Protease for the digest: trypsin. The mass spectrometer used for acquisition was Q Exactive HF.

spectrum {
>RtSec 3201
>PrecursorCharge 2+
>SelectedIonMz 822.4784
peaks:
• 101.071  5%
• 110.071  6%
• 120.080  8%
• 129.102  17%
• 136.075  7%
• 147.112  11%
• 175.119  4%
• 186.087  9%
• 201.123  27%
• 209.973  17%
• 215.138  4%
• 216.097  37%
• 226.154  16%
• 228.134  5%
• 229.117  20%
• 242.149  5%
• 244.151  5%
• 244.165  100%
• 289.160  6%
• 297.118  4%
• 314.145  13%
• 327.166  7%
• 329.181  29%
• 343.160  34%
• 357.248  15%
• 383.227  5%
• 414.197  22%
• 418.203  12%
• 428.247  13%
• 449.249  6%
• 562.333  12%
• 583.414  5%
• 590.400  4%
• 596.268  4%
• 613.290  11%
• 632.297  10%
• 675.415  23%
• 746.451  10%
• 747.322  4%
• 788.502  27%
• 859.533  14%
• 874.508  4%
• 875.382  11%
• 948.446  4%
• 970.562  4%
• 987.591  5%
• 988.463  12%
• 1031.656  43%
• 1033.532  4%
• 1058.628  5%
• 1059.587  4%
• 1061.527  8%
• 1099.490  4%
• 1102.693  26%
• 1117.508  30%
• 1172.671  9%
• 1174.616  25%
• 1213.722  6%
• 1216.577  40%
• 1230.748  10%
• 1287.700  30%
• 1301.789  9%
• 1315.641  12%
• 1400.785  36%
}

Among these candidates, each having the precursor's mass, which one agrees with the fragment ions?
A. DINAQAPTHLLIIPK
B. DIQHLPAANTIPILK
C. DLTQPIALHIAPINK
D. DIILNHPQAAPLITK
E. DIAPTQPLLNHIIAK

Answer: A

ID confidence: 99%
Peak labels: imm. Q (101.071), imm. H (110.071), y1-H2O+ (129.102), y1+ (147.112), internal-NA (186.087), a2+ (201.123), y2-H2O+ (226.154), internal-IN (228.134), b2+ (229.117), y2+ (244.165), internal-NAQ (314.145), b3+ (343.160), y3+ (357.248), b4+ (414.197), internal-PTHL (449.249), internal-PTHLL (562.333), y5+ (583.414), b6-NH3+ (596.268), b6+ (613.290), internal-PTHLLI (675.415), b9+ (948.446), y9+ (1031.656), a10+ (1033.532), b10+ (1061.527), y10+ (1102.693), b11+ (1174.616), y11-NH3+ (1213.722), y11+ (1230.748), b12+ (1287.700), y12+ (1301.789), b13+ (1400.785)